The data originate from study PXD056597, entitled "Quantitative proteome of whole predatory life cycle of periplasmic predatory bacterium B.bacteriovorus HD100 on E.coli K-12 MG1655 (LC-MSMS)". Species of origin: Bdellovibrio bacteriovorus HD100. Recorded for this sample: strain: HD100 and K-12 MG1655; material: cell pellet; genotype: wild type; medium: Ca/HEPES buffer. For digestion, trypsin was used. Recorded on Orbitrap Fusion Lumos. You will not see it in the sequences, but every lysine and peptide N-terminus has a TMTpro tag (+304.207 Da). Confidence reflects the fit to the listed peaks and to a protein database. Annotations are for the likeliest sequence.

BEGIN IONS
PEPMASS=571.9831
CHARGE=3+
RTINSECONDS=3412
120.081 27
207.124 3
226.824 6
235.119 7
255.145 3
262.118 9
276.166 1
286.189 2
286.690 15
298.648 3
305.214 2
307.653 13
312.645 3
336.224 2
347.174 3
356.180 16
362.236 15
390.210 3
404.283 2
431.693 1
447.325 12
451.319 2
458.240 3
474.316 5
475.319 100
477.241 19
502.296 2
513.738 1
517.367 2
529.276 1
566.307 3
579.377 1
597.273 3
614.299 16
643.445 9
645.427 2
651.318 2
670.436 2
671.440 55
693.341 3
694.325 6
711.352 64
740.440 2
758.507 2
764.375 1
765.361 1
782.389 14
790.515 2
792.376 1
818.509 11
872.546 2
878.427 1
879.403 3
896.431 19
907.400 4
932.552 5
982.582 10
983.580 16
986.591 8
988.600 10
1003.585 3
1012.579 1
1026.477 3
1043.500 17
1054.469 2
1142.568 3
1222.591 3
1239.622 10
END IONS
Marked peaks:
mz,ion
276.166,y2
390.210,y3
477.241,y4
614.299,y5
307.653,y5^2
711.352,y6
356.180,y6^2
782.389,y7
896.431,y8
1043.500,y9
1142.568,y10
1239.622,y11
362.236,b1
475.319,b2
671.440,b4
818.509,b5
932.552,b6
1003.585,b7
597.273,y5-NH3
298.648,y5-H2O^2
693.341,y6-H2O
694.325,y6-NH3
347.174,y6-H2O^2
764.375,y7-H2O
765.361,y7-NH3
878.427,y8-H2O
879.403,y8-NH3
1026.477,y9-NH3
513.738,y9-NH3^2
1222.591,y11-NH3
447.325,a2
643.445,a4
790.515,a5
566.307,precursor-NH3^3
207.124,PH-CO internal
235.119,PH internal
262.118,FN internal
458.240,PVFN internal
529.276,PVFNA internal
120.081,imm F
305.214,tag ion
Possible identities:
1. GIPVFNAPHSNTR 0.99
Modifications: only the fixed ones | Molecular formula: C70[13C]7H121N21[15N]2O21 | Calculated monoisotopic mass: 1712.9283 Da | Error: -0.5 ppm | Intensity explained: 82% | Bond coverage: 11 of 12 | From protein: D-3-phosphoglycerate dehydrogenase (serA, Q6MJ91) | Protein positions: 90-102 | Protein's organism: Bdellovibrio bacteriovorus | Neutral mass: 1712.927 Da | Order taken from the database: T12-R13
Probable co-eluting peptide: VIQLNPR (2+, m/z 572.36): b2 517.367, b3 645.427, y6 740.440, b4 758.507, b5 872.546